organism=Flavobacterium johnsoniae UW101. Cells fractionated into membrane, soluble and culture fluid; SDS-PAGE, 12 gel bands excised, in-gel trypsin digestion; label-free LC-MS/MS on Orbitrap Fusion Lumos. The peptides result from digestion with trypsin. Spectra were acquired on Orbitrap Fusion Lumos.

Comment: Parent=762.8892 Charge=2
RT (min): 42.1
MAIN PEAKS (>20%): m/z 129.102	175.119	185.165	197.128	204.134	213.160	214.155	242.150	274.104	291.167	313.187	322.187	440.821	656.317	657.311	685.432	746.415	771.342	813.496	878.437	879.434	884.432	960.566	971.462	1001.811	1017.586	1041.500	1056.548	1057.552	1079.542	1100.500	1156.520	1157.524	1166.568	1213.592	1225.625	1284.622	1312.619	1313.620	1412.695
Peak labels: 175.119 (y_1); 322.187 (y_2); 878.437 (y_7); 1041.500 (y_8); 1156.520 (y_9); 1312.619 (y_11); 213.160 (b_2); 185.165 (a_2); 879.434 (y_7 iso1); 1313.620 (y_11 iso1)
Match: LVGVDYDVINDFR [0.99]
PTMs: none; Molecular formula: C69H105N17O22; Calculated monoisotopic mass: 1523.7620 Da; Matched intensity: 27%; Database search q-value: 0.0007; From protein: Uncharacterized protein (Fjoh_0601, A5FMD1); Protein positions: 1356-1368; Measured neutral mass: 1523.764 Da; Order not fixed by the main ion series: L1-V2, G3-V4, D7-D11